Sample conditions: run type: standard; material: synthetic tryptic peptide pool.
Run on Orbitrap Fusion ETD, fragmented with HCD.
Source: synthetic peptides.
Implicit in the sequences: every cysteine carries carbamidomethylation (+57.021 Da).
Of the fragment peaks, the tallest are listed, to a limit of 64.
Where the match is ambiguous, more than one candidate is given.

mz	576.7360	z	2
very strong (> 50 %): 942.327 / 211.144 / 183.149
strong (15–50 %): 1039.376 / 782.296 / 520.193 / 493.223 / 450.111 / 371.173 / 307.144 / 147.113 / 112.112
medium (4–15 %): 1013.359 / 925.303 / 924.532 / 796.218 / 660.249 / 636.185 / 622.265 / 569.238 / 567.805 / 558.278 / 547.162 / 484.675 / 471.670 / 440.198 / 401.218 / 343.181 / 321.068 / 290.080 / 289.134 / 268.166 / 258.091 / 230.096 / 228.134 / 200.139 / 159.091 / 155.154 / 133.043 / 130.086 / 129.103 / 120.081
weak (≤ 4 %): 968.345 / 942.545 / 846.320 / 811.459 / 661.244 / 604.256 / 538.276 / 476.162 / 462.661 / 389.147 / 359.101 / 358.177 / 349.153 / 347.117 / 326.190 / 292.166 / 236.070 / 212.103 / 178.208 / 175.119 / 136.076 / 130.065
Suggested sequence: (+26)-LACCEWCK
Probability correct: 65%
Precursor neutral mass: 1151.457 Da
Interpreted peaks: 942.327 [y6]; 183.149 [a2]; 211.144 [b2]; 782.296 [y5]; 307.144 [y2]; 112.112 [a1]; 493.223 [y3]; 450.111 [int(CCE)]; 147.113 [y1]; 371.173 [b3]; 129.103 [y1-H2O]; 133.043 [Imm-C(cam)]; 622.265 [y4]; 660.249 [b5]; 1013.359 [y7]; 130.086 [y1-NH3]; 471.670 [y6++]; 925.303 [y6-NH3]; 159.091 [Imm-W]; 321.068 [int(CC)]; 289.134 [y2-H2O]; 343.181 [a3]; 290.080 [int(CE)]; 604.256 [y4-H2O]; 476.162 [int(CEW)]; 347.117 [int(WC)]; 846.320 [b6]; 462.661 [y6-H2O++]